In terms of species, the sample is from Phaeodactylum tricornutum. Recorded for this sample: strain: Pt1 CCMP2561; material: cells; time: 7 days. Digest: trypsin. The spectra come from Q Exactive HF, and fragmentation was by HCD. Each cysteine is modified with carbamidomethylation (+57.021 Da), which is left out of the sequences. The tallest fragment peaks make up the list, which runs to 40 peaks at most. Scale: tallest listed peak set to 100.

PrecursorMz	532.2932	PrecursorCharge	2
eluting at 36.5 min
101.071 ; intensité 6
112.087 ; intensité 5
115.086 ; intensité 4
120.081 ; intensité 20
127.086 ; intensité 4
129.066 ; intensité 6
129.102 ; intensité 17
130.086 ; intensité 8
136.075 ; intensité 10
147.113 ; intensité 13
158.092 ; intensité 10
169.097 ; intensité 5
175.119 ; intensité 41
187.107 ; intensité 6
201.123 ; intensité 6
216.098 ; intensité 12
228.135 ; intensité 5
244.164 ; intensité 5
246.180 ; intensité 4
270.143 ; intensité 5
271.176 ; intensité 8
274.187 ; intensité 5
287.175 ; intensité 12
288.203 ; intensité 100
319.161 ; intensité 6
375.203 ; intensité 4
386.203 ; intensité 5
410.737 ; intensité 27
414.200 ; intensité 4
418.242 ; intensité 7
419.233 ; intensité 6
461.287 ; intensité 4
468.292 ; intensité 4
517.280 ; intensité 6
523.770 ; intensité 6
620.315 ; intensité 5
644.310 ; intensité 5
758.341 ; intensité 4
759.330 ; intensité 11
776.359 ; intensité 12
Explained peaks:
mz,ion
147.113,y1 +K
246.180,y2 +V
216.098,b2 +TN
129.102,y1-H2O
130.086,y1-NH3
287.175,a3
523.770,precursor-NH3++
101.071,imm Q
120.081,imm F
Peptide: TNVEFVQVK (very likely)
Formula: C48H78N12O15 | Cleavages seen: 3 of 8 | Protein match: diaminopimelate epimerase (PTTT1_LOCUS53138, A0A8J9XAB5) | Position in protein: 246-254 | Organism: Phaeodactylum tricornutum | Measured neutral mass: 1062.572 Da